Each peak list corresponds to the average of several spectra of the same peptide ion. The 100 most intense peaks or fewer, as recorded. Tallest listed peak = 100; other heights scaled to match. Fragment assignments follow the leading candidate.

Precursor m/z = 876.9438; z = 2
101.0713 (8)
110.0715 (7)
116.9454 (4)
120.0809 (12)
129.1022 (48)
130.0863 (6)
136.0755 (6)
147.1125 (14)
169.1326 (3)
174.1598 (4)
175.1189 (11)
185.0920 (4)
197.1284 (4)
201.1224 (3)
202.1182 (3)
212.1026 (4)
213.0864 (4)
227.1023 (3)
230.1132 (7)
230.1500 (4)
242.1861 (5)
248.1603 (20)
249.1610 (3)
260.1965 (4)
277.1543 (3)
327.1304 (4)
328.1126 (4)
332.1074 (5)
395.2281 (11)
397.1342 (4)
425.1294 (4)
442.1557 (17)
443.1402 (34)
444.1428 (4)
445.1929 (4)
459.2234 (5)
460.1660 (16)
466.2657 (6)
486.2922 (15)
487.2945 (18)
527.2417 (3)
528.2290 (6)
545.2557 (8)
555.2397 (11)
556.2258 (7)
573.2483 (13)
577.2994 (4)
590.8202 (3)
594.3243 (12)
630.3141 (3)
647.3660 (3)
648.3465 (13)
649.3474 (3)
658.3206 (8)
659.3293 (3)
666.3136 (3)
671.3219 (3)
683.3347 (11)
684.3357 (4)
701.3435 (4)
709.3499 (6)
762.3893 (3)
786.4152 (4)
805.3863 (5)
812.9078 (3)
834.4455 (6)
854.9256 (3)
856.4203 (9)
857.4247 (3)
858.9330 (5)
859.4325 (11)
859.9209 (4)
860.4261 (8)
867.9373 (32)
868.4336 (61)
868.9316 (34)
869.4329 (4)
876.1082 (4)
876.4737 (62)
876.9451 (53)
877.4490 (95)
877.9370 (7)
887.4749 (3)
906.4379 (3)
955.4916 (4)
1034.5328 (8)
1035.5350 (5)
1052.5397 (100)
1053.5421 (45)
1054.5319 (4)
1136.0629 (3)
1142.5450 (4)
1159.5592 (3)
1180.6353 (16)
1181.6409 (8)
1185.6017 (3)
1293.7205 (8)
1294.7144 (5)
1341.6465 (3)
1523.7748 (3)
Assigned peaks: {"147.1125": "y1", "248.1603": "y2", "395.2281": "y3", "466.2657": "y4", "594.3243": "y5", "709.3499": "y6", "856.4203": "y7", "955.4916": "y8", "1052.5397": "y9", "1180.6353": "y10", "590.8202": "y10^2+", "1293.7205": "y11", "647.3660": "y11^2+", "1523.7748": "y13", "762.3893": "y13^2+", "812.9078": "y14^2+", "230.1132": "b2", "460.1660": "b4", "573.2483": "b5", "701.3435": "b6", "1159.5592": "b10", "129.1022": "y1-H2O", "130.0863": "y1-NH3", "230.1500": "y2-H2O", "577.2994": "y5-NH3", "1034.5328": "y9-H2O", "212.1026": "b2-H2O", "213.0864": "b2-NH3", "327.1304": "b3-H2O", "328.1126": "b3-NH3", "442.1557": "b4-H2O", "443.1402": "b4-NH3", "555.2397": "b5-H2O", "556.2258": "b5-NH3", "683.3347": "b6-H2O", "1142.5450": "b10-NH3", "671.3219": "b12-NH3^2+", "101.0713": "a1", "202.1182": "a2", "545.2557": "a5", "867.9373": "parent-H2O^2+", "868.4336": "parent-NH3^2+", "876.9451": "parent^2+", "169.1326": "internal PV-CO", "197.1284": "internal PV", "242.1861": "internal LK", "332.1074": "internal S[Methyl]DD", "445.1929": "internal S[Methyl]DDL", "459.2234": "internal PVFD", "658.3206": "internal PVFDQA", "120.0809": "Imm-F", "249.1610": "y2 isotope", "444.1428": "b4-NH3 isotope", "659.3293": "internal PVFDQA isotope", "684.3357": "b6-H2O isotope", "857.4247": "y7 isotope", "868.9316": "parent-NH3^2+ isotope", "869.4329": "parent-NH3^2+ 2nd isotope", "877.4490": "parent^2+ isotope", "877.9370": "parent^2+ 2nd isotope", "1035.5350": "y9-H2O isotope", "1053.5421": "y9 isotope", "1054.5319": "y9 2nd isotope", "1181.6409": "y10 isotope", "1294.7144": "y11 isotope"}
Best match: QS[Methyl]DDLKPVFDQAFTK (high, 99%)
Modified residues: methylation on S2
Source protein: Uncharacterized protein YiaF (yiaF, P0ADK0)
Order not fixed by the main ion series: none

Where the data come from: Source organism: Escherichia coli. MS2 fragmentation method: HCD.